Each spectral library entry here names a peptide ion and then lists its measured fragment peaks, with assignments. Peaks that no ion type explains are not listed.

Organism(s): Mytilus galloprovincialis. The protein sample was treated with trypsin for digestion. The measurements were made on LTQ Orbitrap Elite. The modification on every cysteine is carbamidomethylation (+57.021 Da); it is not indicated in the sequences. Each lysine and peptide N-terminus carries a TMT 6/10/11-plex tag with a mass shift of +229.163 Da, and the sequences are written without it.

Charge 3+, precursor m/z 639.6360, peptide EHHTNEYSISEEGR
102.055	3	imm E
110.071	85	imm H
136.076	8	imm Y
158.093	5	y1-NH3+
173.129	8	int(SI-CO)
175.119	13	y1+
201.124	4	int(SI)
215.114	6	y2-NH3+
216.099	8	int(TN)
217.082	8	int(SE)
230.170	10	whole tag
232.140	10	y2+
239.115	5	int(HT)
244.093	3	int(NE)
344.157	3	y3-NH3+
345.142	3	int(TNE)
359.213	34	b1+
361.184	8	y3+
468.277	20	a2+
490.228	4	y4+
496.272	100	b2+
560.232	5	y5-NH3+
577.258	34	y5+
605.335	8	a3+
633.329	14	b3+
690.344	22	y6+
734.375	4	b4+
777.374	57	y7+
940.435	40	y8+
1051.464	10	y9-H2O+
1069.480	19	y9+
1183.524	34	y10+
1267.546	5	y11-NH3+
1284.568	17	y11+
Confidence: 99%